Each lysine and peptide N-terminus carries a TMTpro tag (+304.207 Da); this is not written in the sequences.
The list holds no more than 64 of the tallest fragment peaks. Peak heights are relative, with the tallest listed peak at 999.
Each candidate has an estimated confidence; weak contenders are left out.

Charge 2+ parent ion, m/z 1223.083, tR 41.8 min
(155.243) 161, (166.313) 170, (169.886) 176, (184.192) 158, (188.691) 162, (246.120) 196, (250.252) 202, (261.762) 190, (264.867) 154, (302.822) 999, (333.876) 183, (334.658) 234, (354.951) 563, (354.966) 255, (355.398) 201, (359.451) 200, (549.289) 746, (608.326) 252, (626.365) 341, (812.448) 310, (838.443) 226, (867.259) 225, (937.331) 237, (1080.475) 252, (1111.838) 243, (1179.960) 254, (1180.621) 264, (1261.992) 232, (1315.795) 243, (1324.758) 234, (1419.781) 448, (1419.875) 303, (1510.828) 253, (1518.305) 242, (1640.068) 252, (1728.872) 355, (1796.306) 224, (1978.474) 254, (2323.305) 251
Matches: {"EDGESEEGQPEAAWPLPSGR": "90%"}
Modified residues: only the fixed ones
Molecular formula: C98[13C]7H158N26[15N]2O39
Calculated mass: 2444.1417 Da
Share of listed intensity explained: 18%
Backbone bonds with an ion: 5 of 19
Organism: Mus musculus
Order taken from the database: E1-D2, G3-E7, G8-Q9, P10-A13, P15-R20
Assigned peaks: 626.37 is y6+ | 812.45 is y7+ | 1180.62 is y11+ | 549.29 is b2+ | 1080.48 is b7+

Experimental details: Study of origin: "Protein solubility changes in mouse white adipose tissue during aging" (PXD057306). The analysed material came from Mus musculus. The protease used was trypsin. Note that the data were acquired on Q Exactive HF with HCD fragmentation.